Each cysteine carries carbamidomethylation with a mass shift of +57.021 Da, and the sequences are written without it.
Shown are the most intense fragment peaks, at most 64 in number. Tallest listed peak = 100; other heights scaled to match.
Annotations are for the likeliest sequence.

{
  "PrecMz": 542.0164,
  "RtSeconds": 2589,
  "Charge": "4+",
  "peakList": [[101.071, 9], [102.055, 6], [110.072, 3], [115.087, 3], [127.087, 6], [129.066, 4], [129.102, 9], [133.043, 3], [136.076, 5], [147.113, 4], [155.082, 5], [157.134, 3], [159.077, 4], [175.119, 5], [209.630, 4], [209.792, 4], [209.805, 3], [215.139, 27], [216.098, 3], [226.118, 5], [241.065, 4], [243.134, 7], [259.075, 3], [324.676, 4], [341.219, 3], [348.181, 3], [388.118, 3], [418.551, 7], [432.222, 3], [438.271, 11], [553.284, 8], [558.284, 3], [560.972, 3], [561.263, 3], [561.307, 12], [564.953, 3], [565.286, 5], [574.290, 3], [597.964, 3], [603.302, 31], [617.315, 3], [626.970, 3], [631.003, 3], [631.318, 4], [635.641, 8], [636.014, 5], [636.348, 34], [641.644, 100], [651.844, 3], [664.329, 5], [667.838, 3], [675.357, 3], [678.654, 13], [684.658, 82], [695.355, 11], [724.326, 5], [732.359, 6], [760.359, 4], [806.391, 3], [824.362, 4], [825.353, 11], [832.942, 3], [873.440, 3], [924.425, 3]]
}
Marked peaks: 175.119: y1 | 209.630: y3++ | 324.676: y5++ | 553.284: y9++ | 617.315: y10++ | 667.838: y11++ | 732.359: y12++ | 574.290: y14+++ | 603.302: y15+++ | 641.644: y16+++ | 684.658: y17+++ | 243.134: b2 | 631.318: y5-NH3 | 760.359: y6-NH3 | 873.440: y7-NH3 | 215.139: a2 | 216.098: internal-QS | 101.071: Q immonium | 102.055: E immonium
Assignment: LEDSTRETQSQLETERSR
Chance of being right: 0.99
Close rivals: n/a
Elemental formula: C85H145N29O37
Calculated monoisotopic mass: 2164.0356 Da
Precursor mass error: +0.4 ppm
Cleavages seen: 11 of 17
Protein match: Desmoplakin (DSP, P15924)
Residues whose order the peaks leave open: T5-R6, S10-E13, T14-E15, R16-S17

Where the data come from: Source organism: Homo sapiens. Sample details: material: stimulated saliva; extract: LysC and trypsin digest; method: nano-LC C18 reversed phase, Q Exactive HF, top12 DDA HCD. enzyme=trypsin. Fragmented by HCD.